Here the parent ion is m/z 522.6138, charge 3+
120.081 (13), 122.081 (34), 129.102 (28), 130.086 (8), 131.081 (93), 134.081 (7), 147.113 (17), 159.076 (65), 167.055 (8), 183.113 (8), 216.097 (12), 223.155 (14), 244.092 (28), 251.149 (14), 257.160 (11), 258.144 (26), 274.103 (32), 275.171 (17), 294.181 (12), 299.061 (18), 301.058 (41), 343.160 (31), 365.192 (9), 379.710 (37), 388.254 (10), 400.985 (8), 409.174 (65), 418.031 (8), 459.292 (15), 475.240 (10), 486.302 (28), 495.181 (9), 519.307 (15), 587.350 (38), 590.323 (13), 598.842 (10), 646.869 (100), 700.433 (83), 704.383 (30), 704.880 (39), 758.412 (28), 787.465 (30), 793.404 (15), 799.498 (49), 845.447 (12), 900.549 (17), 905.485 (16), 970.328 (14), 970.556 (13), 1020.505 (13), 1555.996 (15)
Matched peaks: y1-H2O (129.102) | y1-NH3 (130.086) | a2 (131.081) | y1 (147.113) | b2 (159.076) | y2-H2O (257.160) | y2-NH3 (258.144) | b3 (274.103) | y2 (275.171) | y3 (388.254) | y4 (459.292) | y9++ (519.307) | y12++ (646.869) | y13++ (704.383) | y13++ isotope (704.880) | y7 (787.465) | y8 (900.549)
Top candidate: SADPSAHLTNIAIQK
Confidence in the match: 99%
Elemental formula: C67H112N20O23
Calculated mass: 1564.8209 Da
Intensity explained: 43%
Bonds covered: 9 of 14
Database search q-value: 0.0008
Protein: Tubulin--tyrosine ligase-like protein 9 (SS50377_15084, V6LW75)
Position in protein: 225-239
Observed mass: 1564.820 Da
Stretches of unproven order: S1-A2, P4-A6, T9-I11

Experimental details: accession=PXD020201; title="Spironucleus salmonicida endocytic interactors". The biological material was derived from Spironucleus salmonicida. Experimental condition: extract: native anti-HA co-immunoprecipitation eluate. The digestion used trypsin. Run on Orbitrap Fusion Lumos.